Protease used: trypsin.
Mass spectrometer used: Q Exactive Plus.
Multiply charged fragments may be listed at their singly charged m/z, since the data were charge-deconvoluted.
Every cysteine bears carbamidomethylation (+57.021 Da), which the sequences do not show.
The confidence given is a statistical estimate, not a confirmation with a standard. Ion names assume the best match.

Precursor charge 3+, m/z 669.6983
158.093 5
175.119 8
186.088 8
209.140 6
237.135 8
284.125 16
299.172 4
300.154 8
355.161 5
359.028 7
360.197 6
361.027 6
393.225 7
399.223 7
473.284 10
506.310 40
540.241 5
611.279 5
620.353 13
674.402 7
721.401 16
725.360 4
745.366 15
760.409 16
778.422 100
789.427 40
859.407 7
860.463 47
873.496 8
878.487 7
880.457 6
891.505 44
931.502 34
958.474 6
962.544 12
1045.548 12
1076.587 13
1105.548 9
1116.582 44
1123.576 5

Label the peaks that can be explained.
175.119 y1, 360.197 y3, 473.284 y4, 620.353 y5, 721.401 y6, 778.422 y7, 891.505 y8, 962.544 y9, 1076.587 y10, 237.135 b2, 393.225 b4, 506.310 b5, 674.402 b7, 789.427 b8, 860.463 b9, 931.502 b10, 1045.548 b11, 1116.582 b12, 158.093 y1-NH3, 760.409 y7-H2O, 873.496 y8-H2O, 209.140 a2, 186.088 internal-AN, 284.125 internal-PAD, 299.172 internal-NAL, 355.161 internal-PADA, 540.241 internal-PADAAN

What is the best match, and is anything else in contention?
#1 HVGVLPADAANALGTFINAR (0.99)

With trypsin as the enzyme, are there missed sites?
No missed cleavages.

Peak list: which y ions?
y1, y3, y4, y5, y6, y7, y8, y9 and y10.

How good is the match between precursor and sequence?
The calculated m/z is 669.6972, so the error is +1.6 ppm.